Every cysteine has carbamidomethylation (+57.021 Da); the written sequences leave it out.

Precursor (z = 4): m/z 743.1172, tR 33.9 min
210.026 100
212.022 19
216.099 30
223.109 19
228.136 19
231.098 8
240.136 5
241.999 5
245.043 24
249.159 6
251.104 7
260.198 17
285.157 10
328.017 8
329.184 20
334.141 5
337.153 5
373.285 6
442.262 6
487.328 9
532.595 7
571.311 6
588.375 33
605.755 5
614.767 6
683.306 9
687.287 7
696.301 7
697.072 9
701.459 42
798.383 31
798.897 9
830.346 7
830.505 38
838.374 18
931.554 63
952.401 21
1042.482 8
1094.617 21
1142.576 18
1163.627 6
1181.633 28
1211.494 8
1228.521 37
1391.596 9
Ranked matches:
1. NTNSEKYDFEYLNGLSYTELTNLIK	confident, 99%
Modified residues: none | Elemental formula: C133H201N31O46 | Backbone bonds with an ion: 14 of 24 | Precursor neutral mass: 2968.440 Da | Specificity: one end was not made by the enzyme
Ion assignments:
210.026 100 ?
212.022 19 ?
216.099 30 b2
223.109 19 SY-CO internal
228.136 19 LN internal
231.098 8 TE internal
240.136 5 ?
241.999 5 ?
245.043 24 ?
249.159 6 ?
251.104 7 SY internal
260.198 17 y2
285.157 10 LNG internal
328.017 8 ?
329.184 20 LTN internal
334.141 5 ?
337.153 5 ?
373.285 6 y3
442.262 6 ?
487.328 9 y4
532.595 7 ?
571.311 6 ?
588.375 33 y5
605.755 5 b10-H2O++
614.767 6 b10++
683.306 9 ?
687.287 7 b11-H2O++
696.301 7 b11++
697.072 9 ?
701.459 42 y6
798.383 31 ?
798.897 9 ?
830.346 7 ?
830.505 38 y7
838.374 18 b14++
931.554 63 y8
952.401 21 b8
1042.482 8 ?
1094.617 21 y9
1142.576 18 ?
1163.627 6 y10-H2O
1181.633 28 y10
1211.494 8 b10-NH3
1228.521 37 b10
1391.596 9 b11

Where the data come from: The protease used was trypsin. Run on Q Exactive HF, fragmented with HCD.